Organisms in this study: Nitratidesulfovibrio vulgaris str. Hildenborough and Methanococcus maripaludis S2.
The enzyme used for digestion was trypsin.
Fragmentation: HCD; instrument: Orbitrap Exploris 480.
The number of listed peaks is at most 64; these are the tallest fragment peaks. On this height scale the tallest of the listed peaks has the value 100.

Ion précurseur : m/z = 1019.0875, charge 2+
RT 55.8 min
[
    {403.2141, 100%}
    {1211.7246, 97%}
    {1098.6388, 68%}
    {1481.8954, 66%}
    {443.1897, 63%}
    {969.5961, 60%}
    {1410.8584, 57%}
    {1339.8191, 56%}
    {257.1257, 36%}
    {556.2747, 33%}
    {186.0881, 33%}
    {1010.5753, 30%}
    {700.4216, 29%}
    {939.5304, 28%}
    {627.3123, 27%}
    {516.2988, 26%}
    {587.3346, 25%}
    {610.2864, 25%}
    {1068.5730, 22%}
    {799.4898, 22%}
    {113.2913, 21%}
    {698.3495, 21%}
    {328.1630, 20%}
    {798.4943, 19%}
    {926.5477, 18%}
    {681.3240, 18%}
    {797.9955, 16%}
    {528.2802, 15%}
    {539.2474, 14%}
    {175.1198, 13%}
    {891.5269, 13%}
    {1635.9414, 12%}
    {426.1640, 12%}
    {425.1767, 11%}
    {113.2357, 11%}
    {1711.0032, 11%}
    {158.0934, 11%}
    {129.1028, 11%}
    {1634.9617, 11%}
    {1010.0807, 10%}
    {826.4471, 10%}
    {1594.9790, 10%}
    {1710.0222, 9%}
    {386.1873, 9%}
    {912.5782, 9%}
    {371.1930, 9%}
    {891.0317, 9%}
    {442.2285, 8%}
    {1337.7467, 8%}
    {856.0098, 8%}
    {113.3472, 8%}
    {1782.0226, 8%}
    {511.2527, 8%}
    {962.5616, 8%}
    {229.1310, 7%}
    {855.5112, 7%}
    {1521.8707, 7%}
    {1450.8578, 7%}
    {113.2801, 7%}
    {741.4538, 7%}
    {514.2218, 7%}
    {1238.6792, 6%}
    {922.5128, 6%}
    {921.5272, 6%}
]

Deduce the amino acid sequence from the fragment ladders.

The neutral mass is 2036.160 Da for the 2+ precursor at m/z 1019.0875.

y series, read from the C-terminus, starting from water plus a proton (19.018):
y1 175.1198: +156.1020 = R
y3 403.2141: +228.0943 = possibly D + L/I, or E + V, or M + P, or N + N
y4 516.2988: +113.0847 = L/I
y5 587.3346: +71.0358 = A
y6 700.4216: +113.0870 = L/I
y7 799.4898: +99.0682 = V
y8 912.5782: +113.0884 = L/I
y9 969.5961: +57.0179 = G
y10 1098.6388: +129.0427 = E
y11 1211.7246: +113.0858 = L/I
y12 1339.8191: +128.0945 = K
y13 1410.8584: +71.0393 = A
y14 1481.8954: +71.0370 = A
y15 1594.9790: +113.0836 = L/I
From the final y ion to the whole peptide (MH+): 442.19 = residues not identified by this step

b series read N-terminus first; origin at a proton (1.007):
b2 186.0881: +185.0808 = possibly A + N, or G + Q
b3 257.1257: +71.0376 = A
b4 328.1630: +71.0373 = A
b5 443.1897: +115.0267 = D
b6 556.2747: +113.0850 = L/I
b7 627.3123: +71.0376 = A
b8 698.3495: +71.0372 = A
b9 826.4471: +128.0976 = K
b10 939.5304: +113.0833 = L/I
b11 1068.5730: +129.0426 = E
b13 1238.6792: +170.1062 = possibly A + V, or G + L/I
b14 1337.7467: +99.0675 = V
b16 1521.8707: +184.1240 = possibly A + L/I
b17 1634.9617: +113.0910 = L/I
Difference between MH+ less water and the last b ion: 384.20 = residues not identified by this step

So far the sequence reads [185.0808 Da]AADLAAKLEGLVLAL[228.0943 Da]R, with masses in place of the unread parts. Any L could be I.

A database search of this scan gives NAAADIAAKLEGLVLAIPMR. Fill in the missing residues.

NA weighs 185.080, for the gap of 185.0808.
PM weighs 228.093, for the gap of 228.0943.
The peptide's calculated mass is 2036.145 Da.

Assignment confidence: 0.99
Fragment annotation:
* 158.0934 = a2
* 175.1198 = y1
* 186.0881 = b2
* 229.1310 = a3
* 257.1257 = b3
* 328.1630 = b4
* 371.1930 = internal AADI
* 386.1873 = y3-NH3
* 403.2141 = y3
* 425.1767 = b5-H2O
* 426.1640 = b5-NH3
* 443.1897 = b5
* 516.2988 = y4
* 528.2802 = a6
* 539.2474 = b6-NH3
* 556.2747 = b6
* 587.3346 = y5
* 610.2864 = b7-NH3
* 627.3123 = b7
* 681.3240 = b8-NH3
* 698.3495 = b8
* 700.4216 = y6
* 741.4538 = y14 2+
* 797.9955 = y15 2+
* 798.4943 = y15 2+ M+1
* 799.4898 = y7
* 826.4471 = b9
* 855.5112 = y16 2+
* 856.0098 = y16 2+ M+1
* 891.0317 = y17 2+
* 891.5269 = y17 2+ M+1
* 912.5782 = y8
* 921.5272 = b10-H2O
* 926.5477 = y18 2+
* 939.5304 = b10
* 969.5961 = y9
* 1010.0807 = parent-H2O 2+
* 1010.5753 = parent-NH3 2+
* 1068.5730 = b11
* 1098.6388 = y10
* 1211.7246 = y11
* 1238.6792 = b13
* 1337.7467 = b14
* 1339.8191 = y12
* 1410.8584 = y13
* 1481.8954 = y14
* 1521.8707 = b16
* 1594.9790 = y15
* 1634.9617 = b17